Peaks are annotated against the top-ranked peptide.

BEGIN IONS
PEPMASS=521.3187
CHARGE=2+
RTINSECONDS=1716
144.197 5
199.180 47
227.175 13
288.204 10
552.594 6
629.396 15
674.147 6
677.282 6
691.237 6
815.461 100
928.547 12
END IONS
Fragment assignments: y2+ 288.204, y5+ 629.396, y7+ 815.461, y8+ 928.547, b2+ 227.175, a2+ 199.180
Candidates, best first:
1. LIGEVIELR - 99%
Modified residues: none
Monoisotopic mass: 1040.6230 Da
Precursor mass error: -0.1 ppm
Intensity explained: 87%
Backbone bonds with an ion: 4 of 8
Organism: Eubacterium maltosivorans
Neutral mass: 1040.623 Da
Stretches of unproven order: G3-E4, V5-E7, L8-R9

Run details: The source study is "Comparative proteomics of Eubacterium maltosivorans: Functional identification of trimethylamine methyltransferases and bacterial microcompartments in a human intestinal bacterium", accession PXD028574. Biological source: Eubacterium maltosivorans. Cell pellets were sonicated, reduced (DTT), denatured (urea), alkylated (acrylamide), cleaned up by PAC on speedbeads, trypsin-digested overnight; peptides analysed by nanoLC-MS/MS on an Orbitrap Exploris 480. Sample details: material: cells; medium: basal medium with 2.5 g/L peptone and 2.5 g/L yeast extract; treatment: choline; dose: 20 mM; time: late exponential phase. The digest was prepared with trypsin. Precursors were fragmented using HCD; instrument: Orbitrap Exploris 480.